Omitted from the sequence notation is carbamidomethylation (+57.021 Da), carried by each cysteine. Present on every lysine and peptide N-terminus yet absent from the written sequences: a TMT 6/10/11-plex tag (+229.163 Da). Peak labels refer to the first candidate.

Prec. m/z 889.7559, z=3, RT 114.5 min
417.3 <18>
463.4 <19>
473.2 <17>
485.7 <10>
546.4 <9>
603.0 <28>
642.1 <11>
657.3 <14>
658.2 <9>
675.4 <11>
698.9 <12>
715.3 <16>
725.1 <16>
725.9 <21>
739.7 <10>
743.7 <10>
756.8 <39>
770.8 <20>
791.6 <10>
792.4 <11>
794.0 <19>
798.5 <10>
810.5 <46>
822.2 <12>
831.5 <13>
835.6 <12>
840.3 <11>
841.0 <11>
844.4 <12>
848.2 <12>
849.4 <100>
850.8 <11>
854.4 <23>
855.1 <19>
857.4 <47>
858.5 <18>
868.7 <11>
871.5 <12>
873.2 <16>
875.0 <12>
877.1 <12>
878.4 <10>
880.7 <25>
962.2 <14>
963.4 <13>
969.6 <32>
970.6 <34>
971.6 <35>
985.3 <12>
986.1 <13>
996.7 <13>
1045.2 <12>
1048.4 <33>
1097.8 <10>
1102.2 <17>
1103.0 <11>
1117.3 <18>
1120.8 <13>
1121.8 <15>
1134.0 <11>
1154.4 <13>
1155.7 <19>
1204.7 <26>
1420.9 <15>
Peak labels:
| m/z | ion |
|---|---|
| 417.3 | y3 |
| 473.2 | b2 |
| 546.4 | y4 |
| 657.3 | y5-H2O |
| 675.4 | y5 |
| 715.3 | b4 |
| 798.5 | b5-H2O |
| 810.5 | b12++ |
| 1048.4 | y8 |
| 1155.7 | y19++ |
| 1204.7 | b8 |
Interpretation: QDELTFQISEQADEEEEIER (99%)
Error: +2.3 ppm | Intensity explained: 19% | Cleavages seen: 8 of 19 | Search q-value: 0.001 | Protein match: ATP-binding cassette sub-family E member 1 (PAPYR_11696, A0ABQ8U5P2)

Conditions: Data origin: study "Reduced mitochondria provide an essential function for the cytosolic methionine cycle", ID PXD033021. The analysed material came from Paratrimastix pyriformis. The sample: material: cells; tmt channels: differential centrifugation subcellular fractions (LOPIT). The proteins had been digested by trypsin. MS/MS on Orbitrap Fusion, fragmentation by CID. MS2 resolution: low (0.5 m/z tolerance).